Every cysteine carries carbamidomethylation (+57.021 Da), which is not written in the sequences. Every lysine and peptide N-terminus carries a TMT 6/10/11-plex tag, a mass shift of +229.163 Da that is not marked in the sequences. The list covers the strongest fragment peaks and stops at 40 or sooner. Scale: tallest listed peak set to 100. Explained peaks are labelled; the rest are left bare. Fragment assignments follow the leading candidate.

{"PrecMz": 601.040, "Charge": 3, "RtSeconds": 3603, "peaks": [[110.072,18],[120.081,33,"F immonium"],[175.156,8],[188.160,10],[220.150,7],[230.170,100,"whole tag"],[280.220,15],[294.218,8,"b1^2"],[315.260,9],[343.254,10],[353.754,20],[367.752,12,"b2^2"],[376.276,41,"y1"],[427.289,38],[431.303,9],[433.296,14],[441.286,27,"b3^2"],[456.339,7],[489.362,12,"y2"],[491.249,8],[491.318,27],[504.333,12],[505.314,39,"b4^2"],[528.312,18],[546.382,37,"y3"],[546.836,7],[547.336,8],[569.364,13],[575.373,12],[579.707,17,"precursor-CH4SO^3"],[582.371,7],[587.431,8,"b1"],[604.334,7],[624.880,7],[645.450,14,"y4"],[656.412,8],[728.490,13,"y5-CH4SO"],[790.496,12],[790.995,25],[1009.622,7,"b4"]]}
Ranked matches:
1. KFFQM(+15.99)VGLK (99%)
Modifications: oxidation on M5
Elemental formula: C77[13C]12H144N15[15N]3O18S
Calculated mass: 1800.0940 Da

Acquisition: The material is from Mus musculus. Sample details: material: skeletal muscle. Digest: trypsin. The spectra were recorded on Q Exactive HF.